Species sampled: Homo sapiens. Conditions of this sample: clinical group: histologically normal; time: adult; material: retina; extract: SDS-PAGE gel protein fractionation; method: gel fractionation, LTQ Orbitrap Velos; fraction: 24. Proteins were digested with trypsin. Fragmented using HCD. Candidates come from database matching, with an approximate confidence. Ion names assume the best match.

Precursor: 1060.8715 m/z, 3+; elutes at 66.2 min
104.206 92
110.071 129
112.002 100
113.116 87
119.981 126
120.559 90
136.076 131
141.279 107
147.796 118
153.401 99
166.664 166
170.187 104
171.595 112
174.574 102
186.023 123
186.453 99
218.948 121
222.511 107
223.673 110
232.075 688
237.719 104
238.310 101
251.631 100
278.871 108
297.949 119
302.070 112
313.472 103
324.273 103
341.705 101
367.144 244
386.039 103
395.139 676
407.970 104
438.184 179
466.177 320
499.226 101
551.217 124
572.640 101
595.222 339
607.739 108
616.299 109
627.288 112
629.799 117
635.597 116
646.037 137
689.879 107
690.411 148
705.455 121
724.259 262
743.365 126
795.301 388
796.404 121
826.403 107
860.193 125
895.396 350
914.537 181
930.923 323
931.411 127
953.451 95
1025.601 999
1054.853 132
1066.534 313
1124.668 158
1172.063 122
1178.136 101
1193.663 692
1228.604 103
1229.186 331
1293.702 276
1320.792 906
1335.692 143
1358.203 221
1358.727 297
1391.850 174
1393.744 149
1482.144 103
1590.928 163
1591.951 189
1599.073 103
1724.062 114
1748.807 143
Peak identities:
m/z 110.071: Imm-H
m/z 136.076: Imm-Y
m/z 232.075: b2
m/z 367.144: a3
m/z 395.139: b3
m/z 438.184: a4
m/z 466.177: b4
m/z 595.222: b5
m/z 724.259: b6
m/z 795.301: b7
m/z 895.396: b17^2
m/z 930.923: b18^2
m/z 1025.601: y9
m/z 1124.668: y10
m/z 1193.663: y23^2
m/z 1229.186: y24^2
m/z 1293.702: y25^2
m/z 1320.792: y12
m/z 1393.744: y27^2
m/z 1590.928: y16
Candidate peptides:
1) [Carbamyl]-MGYAEEAPYDAIHVGAAAPVVPQALIDQLK	probable
Formula: C143H222N36O44S; Error: -1.1 ppm; Intensity explained: 50%; Bonds covered: 11 of 29; Species: Homo sapiens; Residues the ladder does not order: M1-G2, P8-V14, G15-A17, P19-V20, P22-K30